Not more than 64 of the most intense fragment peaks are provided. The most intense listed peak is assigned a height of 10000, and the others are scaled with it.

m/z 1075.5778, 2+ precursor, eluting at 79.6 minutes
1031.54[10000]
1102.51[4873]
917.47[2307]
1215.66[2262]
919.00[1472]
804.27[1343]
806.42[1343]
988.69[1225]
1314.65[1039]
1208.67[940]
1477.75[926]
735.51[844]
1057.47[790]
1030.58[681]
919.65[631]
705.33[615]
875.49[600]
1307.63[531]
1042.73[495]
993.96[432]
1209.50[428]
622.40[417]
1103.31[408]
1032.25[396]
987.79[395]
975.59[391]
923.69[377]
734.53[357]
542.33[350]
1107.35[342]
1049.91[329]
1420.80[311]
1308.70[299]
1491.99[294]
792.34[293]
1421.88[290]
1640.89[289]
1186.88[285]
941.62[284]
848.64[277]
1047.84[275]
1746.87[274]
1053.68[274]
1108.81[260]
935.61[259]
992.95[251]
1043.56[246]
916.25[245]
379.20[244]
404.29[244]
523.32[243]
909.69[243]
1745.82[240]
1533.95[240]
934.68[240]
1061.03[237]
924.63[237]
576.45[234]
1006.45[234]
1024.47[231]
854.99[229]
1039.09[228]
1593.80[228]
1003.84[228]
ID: LSIPVYYVLAPAEASSNLSR [very strong, 99%]
Modifications: none | Chemical formula: C98H156N24O30 | Error: -0.4 ppm | Matched intensity: 54% | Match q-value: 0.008 | Measured neutral mass: 2149.141 Da | Order taken from the database: L1-S2, P4-V5, P11-S15, S16-R20
What each peak is: 576.45 = y5 | 917.47 = b8-H2O or y9-NH3 | 919.00 = y17²⁺ | 935.61 = b8 | 975.59 = y18²⁺ | 1030.58 = b9-H2O | 1031.54 = y10 | 1102.51 = y11 | 1215.66 = y12 | 1314.65 = y13 | 1477.75 = y14 | 1640.89 = y15

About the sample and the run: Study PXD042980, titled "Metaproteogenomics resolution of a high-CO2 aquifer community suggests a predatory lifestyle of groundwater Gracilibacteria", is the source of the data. Recorded for this sample: organism: groundwater microbial community; material: filtered groundwater biomass; setting: high-CO2 cold-water geyser groundwater; extract: SDS protein extract, in-gel tryptic digest. Proteins were proteolysed with trypsin. Fragmentation by CID; spectra measured on LTQ Orbitrap Elite. Expect fragment mass errors of up to 0.5 m/z.